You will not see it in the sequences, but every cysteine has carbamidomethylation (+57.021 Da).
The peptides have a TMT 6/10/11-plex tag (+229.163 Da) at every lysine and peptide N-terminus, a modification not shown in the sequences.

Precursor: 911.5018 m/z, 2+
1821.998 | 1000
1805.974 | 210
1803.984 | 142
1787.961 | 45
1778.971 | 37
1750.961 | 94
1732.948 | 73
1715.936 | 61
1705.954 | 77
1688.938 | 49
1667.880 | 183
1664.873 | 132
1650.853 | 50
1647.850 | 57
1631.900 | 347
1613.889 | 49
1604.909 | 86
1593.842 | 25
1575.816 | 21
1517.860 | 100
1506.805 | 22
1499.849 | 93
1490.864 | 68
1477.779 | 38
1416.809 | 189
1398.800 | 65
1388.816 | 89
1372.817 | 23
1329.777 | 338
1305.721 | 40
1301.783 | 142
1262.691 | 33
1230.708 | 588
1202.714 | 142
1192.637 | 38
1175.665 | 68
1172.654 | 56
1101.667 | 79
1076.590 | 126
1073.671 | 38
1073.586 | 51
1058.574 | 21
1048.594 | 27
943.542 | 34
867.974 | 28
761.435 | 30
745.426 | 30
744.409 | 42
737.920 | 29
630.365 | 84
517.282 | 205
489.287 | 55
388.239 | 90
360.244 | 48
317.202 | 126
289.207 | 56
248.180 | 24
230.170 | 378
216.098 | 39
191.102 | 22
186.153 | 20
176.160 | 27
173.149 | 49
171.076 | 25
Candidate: SAELNKEVSTNTA, very strong, 99%
Error: +0.3 ppm
Cleavages seen: 12 of 12
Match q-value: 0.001
From protein: Keratin, type I cytoskeletal 13 (KRT13, P13646)
Neutral mass: 1820.989 Da
Peptide ends: one end was not made by the enzyme
Order not shown by the fragments: none
Fragment annotation: p 1822.00; b7 1230.71; whole tag 230.17; b11 1631.90; b8 1329.78; b3 517.28; b9 1416.81; a7 1202.71; a8 1301.78; b1 317.20; b10 1517.86; b10-H2O 1499.85; b2 388.24; a9 1388.82; b4 630.37; b6 1101.67; b12 1732.95; b9-H2O 1398.80; a1 289.21; a3 489.29; b11-H2O 1613.89; a2 360.24; b5 744.41; y10 1305.72; internal TN 216.10; y9 1192.64; a6 1073.67; y2 191.10

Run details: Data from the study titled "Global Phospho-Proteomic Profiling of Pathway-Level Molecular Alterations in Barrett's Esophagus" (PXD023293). Origin (species): Homo sapiens. Sample conditions: material: esophageal biopsy; multiplexed: Barrett's esophagus, paired adjacent normal and non-Barrett's control biopsies. Digestion protease: trypsin. What were the spectra measured on? Q Exactive HF-X. The software merged each recognised isotope cluster into one peak at charge 1.